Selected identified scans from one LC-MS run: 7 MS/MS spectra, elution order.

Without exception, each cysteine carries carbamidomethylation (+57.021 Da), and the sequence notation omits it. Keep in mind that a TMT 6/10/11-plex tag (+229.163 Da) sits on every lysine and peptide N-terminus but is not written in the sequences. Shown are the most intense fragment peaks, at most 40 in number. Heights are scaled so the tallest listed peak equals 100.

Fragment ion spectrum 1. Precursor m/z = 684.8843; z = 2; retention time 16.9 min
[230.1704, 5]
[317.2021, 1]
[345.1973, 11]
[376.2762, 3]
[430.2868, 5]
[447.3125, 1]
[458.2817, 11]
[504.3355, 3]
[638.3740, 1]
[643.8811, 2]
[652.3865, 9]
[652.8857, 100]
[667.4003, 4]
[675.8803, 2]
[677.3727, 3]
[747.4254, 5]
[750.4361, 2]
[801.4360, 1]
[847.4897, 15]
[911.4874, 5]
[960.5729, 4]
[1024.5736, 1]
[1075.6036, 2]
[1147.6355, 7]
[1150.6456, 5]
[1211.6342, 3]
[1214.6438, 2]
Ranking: {"DLPM(+15.99)YGAK": 0.99}
Error: +1.2 ppm
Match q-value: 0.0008
Observed mass: 1367.754 Da
Peak annotations:
prec-CH4SO 2+: 652.8857
y6-CH4SO: 847.4897
b1: 345.1973
b2: 458.2817
y6: 911.4874
a2: 430.2868
tag ion: 230.1704
y4: 667.4003
y7-CH4SO: 960.5729
y3: 504.3355
y1: 376.2762
prec-H2O 2+: 675.8803
y5-CH4SO: 750.4361
b5-CH4SO: 801.4360
b4-CH4SO: 638.3740
y7: 1024.5736
y2: 447.3125
a1: 317.2021

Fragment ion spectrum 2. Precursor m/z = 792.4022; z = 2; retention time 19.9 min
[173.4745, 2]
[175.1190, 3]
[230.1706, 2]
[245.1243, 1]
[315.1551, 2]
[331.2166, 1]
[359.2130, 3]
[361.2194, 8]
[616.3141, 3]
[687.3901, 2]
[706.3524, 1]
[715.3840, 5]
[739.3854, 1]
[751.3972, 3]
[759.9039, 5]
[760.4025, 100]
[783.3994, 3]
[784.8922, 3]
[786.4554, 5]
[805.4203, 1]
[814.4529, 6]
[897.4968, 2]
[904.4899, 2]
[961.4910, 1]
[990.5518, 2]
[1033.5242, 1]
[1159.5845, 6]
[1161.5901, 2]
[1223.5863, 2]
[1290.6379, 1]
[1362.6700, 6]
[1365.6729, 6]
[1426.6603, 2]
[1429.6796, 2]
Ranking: {"EQEVVM(+15.99)FDVSR": 0.99}
Error: +2.2 ppm
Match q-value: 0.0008
Observed mass: 1582.790 Da
Peak annotations:
prec-CH4SO 2+: 760.4025
y3: 361.2194
b8-CH4SO: 1159.5845
b5: 814.4529
a5: 786.4554
b4: 715.3840
b3: 616.3141
b1: 359.2130
y1: 175.1190
prec-H2O 2+: 783.3994
y10-CH4SO: 1161.5901
tag ion: 230.1706
b8: 1223.5863
a4: 687.3901
y8-CH4SO: 904.4899
y2-NH3: 245.1243
y7-CH4SO: 805.4203
a1: 331.2166
y6-CH4SO: 706.3524
b6: 961.4910

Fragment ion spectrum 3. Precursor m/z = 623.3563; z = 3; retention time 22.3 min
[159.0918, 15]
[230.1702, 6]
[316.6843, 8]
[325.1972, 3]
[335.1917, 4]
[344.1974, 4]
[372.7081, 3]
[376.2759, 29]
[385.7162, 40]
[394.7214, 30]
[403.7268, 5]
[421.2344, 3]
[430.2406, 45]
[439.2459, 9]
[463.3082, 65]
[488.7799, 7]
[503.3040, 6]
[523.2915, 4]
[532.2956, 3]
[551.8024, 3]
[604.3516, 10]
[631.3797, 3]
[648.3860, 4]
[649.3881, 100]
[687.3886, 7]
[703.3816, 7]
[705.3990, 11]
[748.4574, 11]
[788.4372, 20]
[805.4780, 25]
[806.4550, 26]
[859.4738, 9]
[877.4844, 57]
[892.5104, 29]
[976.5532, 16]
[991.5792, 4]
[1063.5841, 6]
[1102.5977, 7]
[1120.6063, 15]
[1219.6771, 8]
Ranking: {"TATTTTAVSGVWSK": 0.99}
Error: +0.7 ppm
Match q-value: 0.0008
Observed mass: 1867.047 Da
Peak annotations:
y3: 649.3881
y2: 463.3082
b7: 877.4844
y6: 892.5104
y1: 376.2759
b6: 806.4550
y5: 805.4780
b6-H2O: 788.4372
b8: 976.5532
imm(W): 159.0918
b10: 1120.6063
b5: 705.3990
y4: 748.4574
b4: 604.3516
b7-H2O: 859.4738
y3-NH3 2+: 316.6843
b11: 1219.6771
b5-H2O: 687.3886
b10-H2O: 1102.5977
b9: 1063.5841
b3: 503.3040
tag ion: 230.1702
y7: 991.5792
y3-H2O: 631.3797
y3 2+: 325.1972

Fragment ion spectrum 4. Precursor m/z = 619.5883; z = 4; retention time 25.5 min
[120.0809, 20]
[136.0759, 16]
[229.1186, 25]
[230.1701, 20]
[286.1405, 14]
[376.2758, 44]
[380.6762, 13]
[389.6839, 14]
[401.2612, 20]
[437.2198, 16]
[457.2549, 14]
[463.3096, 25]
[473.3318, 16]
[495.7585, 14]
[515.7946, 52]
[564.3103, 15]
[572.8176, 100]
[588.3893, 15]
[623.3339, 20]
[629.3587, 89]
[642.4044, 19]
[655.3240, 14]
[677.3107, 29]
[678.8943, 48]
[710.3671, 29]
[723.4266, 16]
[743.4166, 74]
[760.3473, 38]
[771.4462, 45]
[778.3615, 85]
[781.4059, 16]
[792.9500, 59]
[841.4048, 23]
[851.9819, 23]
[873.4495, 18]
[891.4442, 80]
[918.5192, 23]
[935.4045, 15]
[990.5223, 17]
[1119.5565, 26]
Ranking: {"ATCDTIVEVLNGGDATKPR": 0.99}
Error: +1.5 ppm
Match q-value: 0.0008
Observed mass: 2474.324 Da
Peak annotations:
y9 2+: 572.8176
y10 2+: 629.3587
b5: 778.3615
b6: 891.4442
y12 2+: 743.4166
y13 2+: 792.9500
y8 2+: 515.7946
y11 2+: 678.8943
b5-H2O: 760.3473
b4: 677.3107
b8: 1119.5565
internal-VE: 229.1186
tag ion: 230.1701
y5 2+: 401.2612
b7: 990.5223
y9-NH3 2+: 564.3103

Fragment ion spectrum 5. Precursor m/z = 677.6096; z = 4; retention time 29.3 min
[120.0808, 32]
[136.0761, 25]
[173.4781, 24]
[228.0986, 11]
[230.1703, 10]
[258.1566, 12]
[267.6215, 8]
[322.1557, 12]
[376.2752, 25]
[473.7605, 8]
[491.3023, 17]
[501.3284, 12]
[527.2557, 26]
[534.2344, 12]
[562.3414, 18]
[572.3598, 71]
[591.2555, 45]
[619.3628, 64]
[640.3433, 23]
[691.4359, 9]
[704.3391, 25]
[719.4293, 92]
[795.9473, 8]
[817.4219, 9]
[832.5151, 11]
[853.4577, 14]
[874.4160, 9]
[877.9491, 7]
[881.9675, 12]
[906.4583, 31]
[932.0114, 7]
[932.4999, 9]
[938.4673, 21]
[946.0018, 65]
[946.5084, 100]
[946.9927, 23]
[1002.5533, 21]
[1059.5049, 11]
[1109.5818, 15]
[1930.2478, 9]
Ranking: {"ASLAFLGGGKDDDGQLLGPDM(+15.99)R": 0.99}
Error: +1.5 ppm
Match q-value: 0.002
Observed mass: 2706.409 Da
Peak annotations:
b15 2+ iso1: 946.5084
b5: 719.4293
b4: 572.3598
b15 2+: 946.0018
y5: 591.2555
imm(F): 120.0808
y16-CH4SO 2+: 906.4583
y5-CH4SO: 527.2557
y6: 704.3391
y6-CH4SO: 640.3433
y16 2+: 938.4673
b16 2+: 1002.5533
b13 2+: 853.4577
y4: 534.2344
b14 2+: 881.9675
b3: 501.3284
y2: 322.1557
y2-CH4SO: 258.1566
b6: 832.5151
tag ion: 230.1703
y7: 817.4219
a5: 691.4359
y4 2+: 267.6215
b12 2+: 795.9473

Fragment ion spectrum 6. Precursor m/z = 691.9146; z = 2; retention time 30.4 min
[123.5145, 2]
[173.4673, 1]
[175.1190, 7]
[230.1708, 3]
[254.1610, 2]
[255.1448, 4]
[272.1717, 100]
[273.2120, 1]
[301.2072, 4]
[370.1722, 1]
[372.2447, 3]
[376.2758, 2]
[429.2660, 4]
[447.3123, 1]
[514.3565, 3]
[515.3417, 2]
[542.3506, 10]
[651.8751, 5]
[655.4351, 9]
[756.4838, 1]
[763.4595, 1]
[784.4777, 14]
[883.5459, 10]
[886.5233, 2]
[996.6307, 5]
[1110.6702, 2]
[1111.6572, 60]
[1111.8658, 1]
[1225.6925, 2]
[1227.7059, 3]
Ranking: {"AAGIIEVLDPR": 0.99}
Error: +1.0 ppm
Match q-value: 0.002
Observed mass: 1381.815 Da
Peak annotations:
y2: 272.1717
b9: 1111.6572
b6: 784.4777
b4: 542.3506
b7: 883.5459
b5: 655.4351
y1: 175.1190
b8: 996.6307
y2-NH3: 255.1448
b3: 429.2660
b1: 301.2072
b2: 372.2447
a4: 514.3565
tag ion: 230.1708
y2-H2O: 254.1610
a1: 273.2120
a6: 756.4838
y3-NH3: 370.1722

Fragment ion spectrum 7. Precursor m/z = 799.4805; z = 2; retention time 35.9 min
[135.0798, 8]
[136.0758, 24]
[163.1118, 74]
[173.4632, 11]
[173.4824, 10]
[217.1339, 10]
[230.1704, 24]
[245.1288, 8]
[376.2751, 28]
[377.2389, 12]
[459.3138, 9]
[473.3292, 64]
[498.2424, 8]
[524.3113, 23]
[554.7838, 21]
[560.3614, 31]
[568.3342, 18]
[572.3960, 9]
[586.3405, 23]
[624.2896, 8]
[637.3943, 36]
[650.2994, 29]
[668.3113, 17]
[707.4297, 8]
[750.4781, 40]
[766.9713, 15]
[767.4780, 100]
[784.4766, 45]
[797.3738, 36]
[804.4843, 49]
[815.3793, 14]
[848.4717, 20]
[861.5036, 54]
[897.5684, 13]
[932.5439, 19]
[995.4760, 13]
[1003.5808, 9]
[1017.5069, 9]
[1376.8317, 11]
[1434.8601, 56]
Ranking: {"FFIIPDM(+15.99)LK": 0.90}
Error: +6.8 ppm
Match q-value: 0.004
Observed mass: 1596.946 Da
Peak annotations:
prec-CH4SO 2+: 767.4780
y5-CH4SO: 784.4766
b4: 750.4781
b3: 637.3943
y1: 376.2751
tag ion: 230.1704
b2: 524.3113
y5: 848.4717
y6-CH4SO: 897.5684
b1: 377.2389
y3-CH4SO: 572.3960

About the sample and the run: Derived from Chlamydomonas reinhardtii. Cells grown in TAP or nitrogen-free TAP under continuous light at 25 °C; extracellular vesicles isolated from culture medium and proteins analysed by LC-MS/MS on an Orbitrap Fusion. The digesting enzyme was trypsin. Data were collected with HCD fragmentation on Orbitrap Fusion.